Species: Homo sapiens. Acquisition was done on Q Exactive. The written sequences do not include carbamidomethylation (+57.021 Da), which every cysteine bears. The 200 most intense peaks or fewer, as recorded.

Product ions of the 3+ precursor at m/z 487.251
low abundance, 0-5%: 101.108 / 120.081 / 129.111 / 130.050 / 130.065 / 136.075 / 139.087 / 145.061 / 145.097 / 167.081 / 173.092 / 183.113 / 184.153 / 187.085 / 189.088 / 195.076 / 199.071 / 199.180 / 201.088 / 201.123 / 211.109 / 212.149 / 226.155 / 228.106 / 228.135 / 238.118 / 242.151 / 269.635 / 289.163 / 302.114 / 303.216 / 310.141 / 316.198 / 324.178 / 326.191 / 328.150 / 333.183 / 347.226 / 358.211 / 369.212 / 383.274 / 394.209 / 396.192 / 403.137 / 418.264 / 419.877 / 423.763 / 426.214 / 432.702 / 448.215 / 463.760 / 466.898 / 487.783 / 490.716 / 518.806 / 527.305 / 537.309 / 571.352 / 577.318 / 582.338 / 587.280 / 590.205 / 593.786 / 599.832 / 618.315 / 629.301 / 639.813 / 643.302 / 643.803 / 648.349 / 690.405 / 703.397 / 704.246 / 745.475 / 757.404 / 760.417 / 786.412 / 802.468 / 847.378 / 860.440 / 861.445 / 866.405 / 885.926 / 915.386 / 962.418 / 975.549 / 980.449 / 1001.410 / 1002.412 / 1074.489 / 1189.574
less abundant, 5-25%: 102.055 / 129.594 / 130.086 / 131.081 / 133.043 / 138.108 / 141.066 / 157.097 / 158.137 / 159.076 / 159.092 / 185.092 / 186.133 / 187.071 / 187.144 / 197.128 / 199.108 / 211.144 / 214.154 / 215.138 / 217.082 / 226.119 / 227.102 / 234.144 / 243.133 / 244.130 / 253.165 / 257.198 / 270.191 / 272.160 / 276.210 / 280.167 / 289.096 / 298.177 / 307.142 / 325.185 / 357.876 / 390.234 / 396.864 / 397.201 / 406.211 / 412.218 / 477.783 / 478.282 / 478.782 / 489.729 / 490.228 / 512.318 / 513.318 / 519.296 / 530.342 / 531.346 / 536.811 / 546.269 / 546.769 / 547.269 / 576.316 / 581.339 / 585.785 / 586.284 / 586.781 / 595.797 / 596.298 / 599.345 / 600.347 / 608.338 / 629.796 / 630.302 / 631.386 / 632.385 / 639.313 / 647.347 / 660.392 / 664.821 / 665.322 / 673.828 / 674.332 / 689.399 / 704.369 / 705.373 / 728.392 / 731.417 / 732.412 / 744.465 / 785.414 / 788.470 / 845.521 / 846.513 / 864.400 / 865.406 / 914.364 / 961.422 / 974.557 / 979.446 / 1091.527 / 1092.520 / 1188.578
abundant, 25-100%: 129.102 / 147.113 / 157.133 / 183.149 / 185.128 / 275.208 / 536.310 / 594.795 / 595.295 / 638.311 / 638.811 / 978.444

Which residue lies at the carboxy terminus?
Residue: lysine (K).

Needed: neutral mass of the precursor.
1458.731 Da, obtained as 3 × (m/z − 1.00728).

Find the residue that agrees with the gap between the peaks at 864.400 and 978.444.
For a gap of 114.044, the match is asparagine (N), with residue mass 114.043.

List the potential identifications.
* LASPLNCGAWDKK, very high

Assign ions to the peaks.
- 157.133: a2
- 594.795: y10 2+
- 185.128: b2
- 595.295: y10 2+ 13C
- 638.311: y11 2+
- 275.208: y2
- 129.102: y1-H2O
- 978.444: y8
- 183.149: internal-PL-CO
- 147.113: y1
- 638.811: y11 2+ 13C
- 704.369: y6
- 157.097: internal-SP-CO
- 185.092: internal-SP
- 595.797: y10 2+ 13C2
- 979.446: y8 13C
- 159.076: internal-AS
- 864.400: y7
- 1091.527: y9
- 576.316: y4
- 211.144: internal-PL
- 586.284: y10-NH3 2+
- 546.269: y9 2+
- 130.086: y1-NH3
- 390.234: y3
- 629.796: y11-NH3 2+
- 961.422: y8-NH3
- 159.092: imm(W)
- 325.185: internal-PLN
- 280.167: internal-SPL-H2O
- 396.864: y10 3+
- 489.729: y8 2+
- 586.781: y10-NH3 2+ 13C
- 272.160: b3
- 639.313: y11 2+ 13C2
- 865.406: y7 13C
- 664.821: y12-H2O 2+
- 673.828: y12 2+
- 630.302: y11-NH3 2+ 13C
- 133.043: imm(C(cam))
- 298.177: internal-SPL
- 674.332: y12 2+ 13C
- 705.373: y6 13C
- 1092.520: y9 13C
- 1188.578: y10
- 158.137: a2 13C
- 141.066: internal-AS-H2O
- 412.218: internal-SPLN
- 647.347: y5
- 546.769: y9 2+ 13C
- 138.108: y2 2+
- 244.130: internal-DK
- 129.594: y2-NH3 2+
- 596.298: y10 2+ 13C3
- 257.198: y2-H2O
- 397.201: y10 3+ 13C
- 665.322: y12-H2O 2+ 13C
- 490.228: y8 2+ 13C
- 585.785: y10-H2O 2+
- 276.210: y2 13C
- 186.133: b2 13C
- 289.096: internal-CGA
- 131.081: internal-AS-CO
- 980.449: y8 13C2
- 403.137: internal-NCGA
- 587.280: y10-NH3 2+ 13C2
- 629.301: y11-H2O 2+
- 228.135: internal-LN
- 866.405: y7 13C2
- 1189.574: y10 13C
- 324.178: y5 2+
- 577.318: y4 13C
- 432.702: y7 2+
- 639.813: y11 2+ 13C3
- 101.108: imm(K)
- 648.349: y5 13C
- 167.081: internal-SP-H2O
- 962.418: y8-NH3 13C
- 326.191: internal-PLN 13C
- 847.378: y7-NH3
- 302.114: internal-WD
- 212.149: internal-PL 13C
- 369.212: b4
- 184.153: internal-PL-CO 13C